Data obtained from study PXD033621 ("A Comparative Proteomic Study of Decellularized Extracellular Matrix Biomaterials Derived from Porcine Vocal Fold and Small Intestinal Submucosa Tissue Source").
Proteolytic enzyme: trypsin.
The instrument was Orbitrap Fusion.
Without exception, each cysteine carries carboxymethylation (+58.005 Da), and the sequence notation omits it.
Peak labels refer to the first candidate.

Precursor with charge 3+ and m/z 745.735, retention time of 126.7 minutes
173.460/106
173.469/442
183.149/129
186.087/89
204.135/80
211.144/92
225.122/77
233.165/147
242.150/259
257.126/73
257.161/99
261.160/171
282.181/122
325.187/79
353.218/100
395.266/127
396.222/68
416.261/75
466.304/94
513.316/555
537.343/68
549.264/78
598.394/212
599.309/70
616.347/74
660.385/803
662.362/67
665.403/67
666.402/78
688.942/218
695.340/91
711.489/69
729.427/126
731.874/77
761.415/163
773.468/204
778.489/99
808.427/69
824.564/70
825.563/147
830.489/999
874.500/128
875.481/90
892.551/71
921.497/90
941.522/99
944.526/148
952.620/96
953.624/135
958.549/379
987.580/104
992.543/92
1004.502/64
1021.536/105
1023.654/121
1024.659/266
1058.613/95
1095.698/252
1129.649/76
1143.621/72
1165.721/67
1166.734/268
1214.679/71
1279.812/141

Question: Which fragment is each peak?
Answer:
416.261,y_4
513.316,y_5 +P
257.161,y_5²⁺
660.385,y_6 +F
773.468,y_7 +I
830.489,y_8 +G
958.549,y_9 +Q
1143.621,y_11 +GQ
261.160,b_2 +LF
616.347,b_5 +IQN
729.427,b_6 +L
1021.536,b_8 +YE
941.522,y_9-NH3
1004.502,b_8-NH3
233.165,a_2
186.087,int GQ
242.150,int IQ
257.126,int QQ

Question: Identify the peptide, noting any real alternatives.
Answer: {"LFIQNLYEAGQQGIFPGLAR": "firm"}
Probably mixed in: LPIAAAQILPALLGK [z=2] - y_2 204.135, b_2 211.144, b_4 395.266, b_5 466.304, b_6 537.343, y_6 598.394, b_7 665.403, y_8 824.564, y_9 952.620, y_10 1023.654